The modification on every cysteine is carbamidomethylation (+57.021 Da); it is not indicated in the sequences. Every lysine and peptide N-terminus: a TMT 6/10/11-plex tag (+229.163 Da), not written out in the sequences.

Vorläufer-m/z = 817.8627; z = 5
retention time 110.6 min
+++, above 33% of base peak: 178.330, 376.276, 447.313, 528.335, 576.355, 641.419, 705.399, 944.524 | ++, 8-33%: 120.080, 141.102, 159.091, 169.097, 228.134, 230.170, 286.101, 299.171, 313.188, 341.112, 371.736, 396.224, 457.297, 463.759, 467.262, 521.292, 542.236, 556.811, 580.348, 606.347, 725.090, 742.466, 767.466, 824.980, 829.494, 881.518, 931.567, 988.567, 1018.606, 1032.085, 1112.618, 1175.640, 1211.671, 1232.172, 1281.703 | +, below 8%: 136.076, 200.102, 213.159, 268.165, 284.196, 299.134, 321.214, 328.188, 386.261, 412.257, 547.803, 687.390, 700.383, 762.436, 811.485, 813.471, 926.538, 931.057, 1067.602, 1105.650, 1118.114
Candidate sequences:
1. GVAALTSDPAVQAIVLDTASDVLDKASSLIEEAK [very high]
Modified residues: only the fixed ones
Elemental formula: C171[13C]12H309N40[15N]3O60
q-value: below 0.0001
Protein: Talin-1 (TLN1, Q9Y490)
Residues: 1137-1170
Ion assignments: 376.276 = y_1 | 447.313 = y_2 | 576.355 = y_3 | 705.399 = y_4 | 931.567 = y_6 | 1018.606 = y_7 | 767.466 = y_10^2+ | 824.980 = y_11^2+ | 881.518 = y_12^2+ | 931.057 = y_13^2+ | 988.567 = y_14^2+ | 1032.085 = y_15^2+ | 1067.602 = y_16^2+ | 1175.640 = y_18^2+ | 1232.172 = y_19^2+ | 386.261 = b_2 | 457.297 = b_3 | 528.335 = b_4 | 641.419 = b_5 | 742.466 = b_6 | 829.494 = b_7 | 944.524 = b_8 | 1112.618 = b_10 | 1211.671 = b_11 | 687.390 = y_4-H2O | 811.485 = b_7-H2O | 141.102 = internal-PA-CO | 169.097 = internal-PA | 200.102 = internal-QA | 213.159 = internal-IV | 228.134 = internal-VQ | 268.165 = internal-PAV | 284.196 = internal-AIV | 299.171 = internal-AVQ | 313.188 = internal-QAI | 328.188 = internal-VLD | 396.224 = internal-PAVQ | 412.257 = internal-VQAI | 467.262 = internal-PAVQA | 580.348 = internal-PAVQAI | 230.170 = intact tag

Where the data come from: The sample derives from Homo sapiens. Sample conditions: material: cultured cells. The proteins had been digested by trypsin. Tandem mass spectra were obtained on Orbitrap Fusion Lumos by means of HCD fragmentation.